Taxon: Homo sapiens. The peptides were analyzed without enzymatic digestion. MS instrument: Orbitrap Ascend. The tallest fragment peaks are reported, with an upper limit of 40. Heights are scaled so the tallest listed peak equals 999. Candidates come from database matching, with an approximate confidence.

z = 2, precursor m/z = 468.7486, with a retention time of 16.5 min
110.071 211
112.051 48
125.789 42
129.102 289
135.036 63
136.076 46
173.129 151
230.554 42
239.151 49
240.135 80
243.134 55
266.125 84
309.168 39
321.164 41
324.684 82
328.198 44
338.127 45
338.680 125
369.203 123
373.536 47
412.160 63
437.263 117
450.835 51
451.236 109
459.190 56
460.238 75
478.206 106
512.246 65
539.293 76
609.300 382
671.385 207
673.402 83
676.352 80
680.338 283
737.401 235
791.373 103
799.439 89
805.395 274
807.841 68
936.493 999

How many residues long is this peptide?
9 residues.

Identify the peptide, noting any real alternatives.
KQAPGGHEL, probability 99%

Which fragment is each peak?
512.246 y(5)+
609.300 y(6)+
680.338 y(7)+
328.198 b(3)+
539.293 b(6)+
676.352 b(7)+
338.680 b(7)++
805.395 b(8)+
243.134 y(2)-H2O+
791.373 y(8)-NH3+
239.151 b(2)-H2O+
240.135 b(2)-NH3+
460.238 prec-NH3++
936.493 prec+
478.206 int PGGHE
110.071 Imm-H

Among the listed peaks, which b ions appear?
b3, b6, b7 and b8.

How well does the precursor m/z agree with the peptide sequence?
The m/z calculates to 468.7485, so the error is +0.2 ppm.

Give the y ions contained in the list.
y5, y6 and y7.